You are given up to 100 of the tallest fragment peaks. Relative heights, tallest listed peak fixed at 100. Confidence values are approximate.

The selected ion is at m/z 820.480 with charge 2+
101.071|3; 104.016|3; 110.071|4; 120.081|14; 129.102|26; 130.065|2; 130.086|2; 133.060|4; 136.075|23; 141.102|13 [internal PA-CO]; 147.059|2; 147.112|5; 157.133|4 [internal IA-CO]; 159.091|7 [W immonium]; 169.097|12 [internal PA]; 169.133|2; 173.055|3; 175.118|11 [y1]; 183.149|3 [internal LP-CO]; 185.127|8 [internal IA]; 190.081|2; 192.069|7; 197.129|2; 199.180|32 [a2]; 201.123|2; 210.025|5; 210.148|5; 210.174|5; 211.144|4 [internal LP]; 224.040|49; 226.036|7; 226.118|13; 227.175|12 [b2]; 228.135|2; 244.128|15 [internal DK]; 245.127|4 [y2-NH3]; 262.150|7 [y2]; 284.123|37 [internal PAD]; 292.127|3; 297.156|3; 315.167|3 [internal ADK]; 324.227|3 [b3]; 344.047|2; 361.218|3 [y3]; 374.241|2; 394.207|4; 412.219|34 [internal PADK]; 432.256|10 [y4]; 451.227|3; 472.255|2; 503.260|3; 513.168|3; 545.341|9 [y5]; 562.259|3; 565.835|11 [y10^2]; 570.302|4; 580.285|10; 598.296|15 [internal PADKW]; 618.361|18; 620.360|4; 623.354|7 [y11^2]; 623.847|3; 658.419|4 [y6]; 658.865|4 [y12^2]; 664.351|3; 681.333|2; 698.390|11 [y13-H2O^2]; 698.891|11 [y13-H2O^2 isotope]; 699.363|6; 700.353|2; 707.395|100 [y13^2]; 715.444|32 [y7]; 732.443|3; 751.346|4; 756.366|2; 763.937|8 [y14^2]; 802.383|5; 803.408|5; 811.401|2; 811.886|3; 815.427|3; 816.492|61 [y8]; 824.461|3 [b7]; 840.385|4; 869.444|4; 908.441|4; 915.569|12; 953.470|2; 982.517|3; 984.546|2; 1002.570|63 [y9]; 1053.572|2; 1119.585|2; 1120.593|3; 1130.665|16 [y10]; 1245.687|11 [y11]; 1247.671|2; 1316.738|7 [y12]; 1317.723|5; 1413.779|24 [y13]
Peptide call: LLPADKWTGIIAVSR - high, 99%
Modifications: none; Calculated monoisotopic mass: 1638.9457 Da; Bonds covered: 14 of 14; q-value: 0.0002; Order not fixed by the main ion series: none

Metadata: Protein digestion was performed with trypsin. The mass spectrometer was Q Exactive HF.